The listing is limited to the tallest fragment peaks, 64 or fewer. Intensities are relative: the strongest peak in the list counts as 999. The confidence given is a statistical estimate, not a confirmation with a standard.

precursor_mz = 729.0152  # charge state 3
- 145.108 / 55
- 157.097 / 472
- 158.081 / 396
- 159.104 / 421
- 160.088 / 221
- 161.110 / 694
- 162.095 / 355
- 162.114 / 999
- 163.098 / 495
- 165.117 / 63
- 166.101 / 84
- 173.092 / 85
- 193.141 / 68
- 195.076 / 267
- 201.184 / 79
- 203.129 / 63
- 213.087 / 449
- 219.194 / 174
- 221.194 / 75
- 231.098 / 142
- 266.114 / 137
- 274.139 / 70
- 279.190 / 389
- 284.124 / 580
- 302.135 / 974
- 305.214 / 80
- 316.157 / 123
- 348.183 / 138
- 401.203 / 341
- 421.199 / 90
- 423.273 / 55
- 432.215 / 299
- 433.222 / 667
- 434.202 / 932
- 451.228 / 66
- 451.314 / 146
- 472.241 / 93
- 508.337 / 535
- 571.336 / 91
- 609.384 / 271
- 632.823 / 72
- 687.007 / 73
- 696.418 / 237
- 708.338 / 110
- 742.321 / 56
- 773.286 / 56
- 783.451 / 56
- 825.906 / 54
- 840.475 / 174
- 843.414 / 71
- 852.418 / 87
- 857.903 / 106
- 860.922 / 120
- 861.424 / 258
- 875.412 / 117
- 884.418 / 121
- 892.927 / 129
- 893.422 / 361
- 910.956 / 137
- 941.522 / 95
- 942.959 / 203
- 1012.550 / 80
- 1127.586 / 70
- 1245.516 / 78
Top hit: [+42.0106]-STAVAM[+15.9949]NTSHDATGSSTGK[+304.2054]
How sure: very strong, 99%
Chemical formula: C80[13C]7H145N26[15N]O36S | Precursor mass error: -1.5 ppm | Protein: Uncharacterized protein (PTTT1_LOCUS20218, A0A8J9SKV2) | Location: 2-20 | Measured neutral mass: 2184.024 Da
Matched peaks:
mz,ion
213.087,b2-H2O
231.098,b2
274.139,a3
284.124,b3-H2O
302.135,b3
305.214,intact tag
401.203,b4
451.314,y1
472.241,b5
508.337,y2
609.384,y3
632.823,y10++
696.418,y4
783.451,y5
840.475,y6
860.922,y15-CH4SO++
884.418,y15-NH3++
892.927,y15++
941.522,y7
1012.550,y8
1127.586,y9

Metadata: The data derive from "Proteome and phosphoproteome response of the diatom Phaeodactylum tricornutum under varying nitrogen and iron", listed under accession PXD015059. Species sampled: Phaeodactylum tricornutum. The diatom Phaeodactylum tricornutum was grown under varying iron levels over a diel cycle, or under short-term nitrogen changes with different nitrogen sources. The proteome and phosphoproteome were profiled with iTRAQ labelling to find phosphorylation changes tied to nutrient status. Sample conditions: material: cells. The peptides result from digestion with trypsin. Spectrometer: LTQ Orbitrap Velos.